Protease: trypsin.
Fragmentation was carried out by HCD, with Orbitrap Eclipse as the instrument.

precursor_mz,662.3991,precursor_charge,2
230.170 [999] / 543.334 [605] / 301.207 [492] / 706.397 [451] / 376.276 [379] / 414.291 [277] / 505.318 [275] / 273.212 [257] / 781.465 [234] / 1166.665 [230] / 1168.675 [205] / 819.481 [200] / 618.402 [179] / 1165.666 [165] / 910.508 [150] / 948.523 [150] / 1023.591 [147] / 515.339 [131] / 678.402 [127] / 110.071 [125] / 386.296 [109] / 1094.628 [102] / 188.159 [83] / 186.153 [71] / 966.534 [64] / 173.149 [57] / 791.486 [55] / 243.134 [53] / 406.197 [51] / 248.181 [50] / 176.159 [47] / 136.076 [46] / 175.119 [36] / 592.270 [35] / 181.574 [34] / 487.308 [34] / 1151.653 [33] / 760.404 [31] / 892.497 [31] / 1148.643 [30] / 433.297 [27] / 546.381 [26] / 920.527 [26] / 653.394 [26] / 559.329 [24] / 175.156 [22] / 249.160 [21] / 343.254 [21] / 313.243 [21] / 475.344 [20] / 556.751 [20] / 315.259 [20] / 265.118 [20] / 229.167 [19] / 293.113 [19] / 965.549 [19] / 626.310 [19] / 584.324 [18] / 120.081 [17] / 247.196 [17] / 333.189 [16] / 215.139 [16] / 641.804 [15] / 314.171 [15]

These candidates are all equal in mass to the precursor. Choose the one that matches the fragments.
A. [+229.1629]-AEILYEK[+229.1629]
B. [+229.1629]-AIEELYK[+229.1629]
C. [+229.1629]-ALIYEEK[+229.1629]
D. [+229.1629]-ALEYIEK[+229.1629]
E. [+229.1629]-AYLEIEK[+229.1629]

D
Matching b and y ions: 8 for A, 8 for B, 8 for C, 12 for D and 8 for E.

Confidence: confident, 99%
Labelled peaks: 376.276: y1; 505.318: y2; 618.402: y3; 781.465: y4; 910.508: y5; 1023.591: y6; 301.207: b1; 414.291: b2; 543.334: b3; 706.397: b4; 819.481: b5; 948.523: b6; 487.308: y2-H2O; 892.497: y5-H2O; 273.212: a1; 386.296: a2; 515.339: a3; 678.402: a4; 791.486: a5; 920.527: a6; 653.394: precursor-H2O²⁺; 215.139: internal LE-CO; 243.134: internal LE; 265.118: internal EY-CO; 293.113: internal EY; 406.197: internal LEY; 136.076: immonium Y; 230.170: tag ion